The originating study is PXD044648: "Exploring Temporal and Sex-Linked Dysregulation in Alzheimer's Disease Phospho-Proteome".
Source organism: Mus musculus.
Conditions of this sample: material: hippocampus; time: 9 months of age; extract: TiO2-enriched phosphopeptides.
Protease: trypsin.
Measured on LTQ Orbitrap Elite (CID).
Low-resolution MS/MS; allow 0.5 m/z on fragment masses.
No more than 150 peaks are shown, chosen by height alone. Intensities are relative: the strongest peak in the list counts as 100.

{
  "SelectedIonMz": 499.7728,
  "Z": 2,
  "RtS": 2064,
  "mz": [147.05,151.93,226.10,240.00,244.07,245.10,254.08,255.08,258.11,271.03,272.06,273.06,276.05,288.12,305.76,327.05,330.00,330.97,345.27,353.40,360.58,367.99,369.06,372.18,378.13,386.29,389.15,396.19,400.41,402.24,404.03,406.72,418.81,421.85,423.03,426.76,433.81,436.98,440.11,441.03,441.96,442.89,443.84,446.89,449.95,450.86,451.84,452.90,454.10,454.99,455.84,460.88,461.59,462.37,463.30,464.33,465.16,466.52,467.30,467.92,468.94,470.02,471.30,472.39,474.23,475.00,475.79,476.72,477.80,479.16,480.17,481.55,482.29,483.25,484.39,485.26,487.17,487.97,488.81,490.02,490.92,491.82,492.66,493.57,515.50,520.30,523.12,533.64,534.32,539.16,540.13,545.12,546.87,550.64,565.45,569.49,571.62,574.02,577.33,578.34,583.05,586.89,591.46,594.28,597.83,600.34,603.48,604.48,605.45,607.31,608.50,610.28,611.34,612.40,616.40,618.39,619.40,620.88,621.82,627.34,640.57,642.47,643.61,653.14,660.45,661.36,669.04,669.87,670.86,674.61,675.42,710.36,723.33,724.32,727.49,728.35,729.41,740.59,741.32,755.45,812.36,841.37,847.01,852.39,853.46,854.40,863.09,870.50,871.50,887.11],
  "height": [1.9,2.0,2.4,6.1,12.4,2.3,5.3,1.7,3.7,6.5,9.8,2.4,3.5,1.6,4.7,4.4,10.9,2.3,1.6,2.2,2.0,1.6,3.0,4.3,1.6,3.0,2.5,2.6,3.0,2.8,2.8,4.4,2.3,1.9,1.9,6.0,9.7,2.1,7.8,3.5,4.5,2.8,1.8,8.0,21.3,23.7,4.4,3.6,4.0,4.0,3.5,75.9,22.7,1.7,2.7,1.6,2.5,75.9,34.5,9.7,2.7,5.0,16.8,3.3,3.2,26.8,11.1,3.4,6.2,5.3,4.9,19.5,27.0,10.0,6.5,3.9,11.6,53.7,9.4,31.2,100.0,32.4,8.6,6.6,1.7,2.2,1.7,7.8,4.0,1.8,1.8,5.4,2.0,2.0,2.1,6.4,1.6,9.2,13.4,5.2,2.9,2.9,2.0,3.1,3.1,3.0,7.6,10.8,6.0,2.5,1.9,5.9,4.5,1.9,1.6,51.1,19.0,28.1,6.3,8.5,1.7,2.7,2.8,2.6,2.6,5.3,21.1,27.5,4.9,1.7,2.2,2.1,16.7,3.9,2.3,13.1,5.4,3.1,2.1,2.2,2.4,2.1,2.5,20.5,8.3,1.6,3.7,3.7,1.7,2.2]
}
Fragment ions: y2 +EK = 276.05; y6 = 741.32; b6 = 723.33; b7 +E = 852.39; b5-H2O = 577.33; precursor-H2O²⁺ = 490.92; b7 isotope = 853.46
Top hit: RTAHEKEK, 0.80; NRPGNALEK, 0.05
The evidence is split between these peptides.
Observed mass: 997.531 Da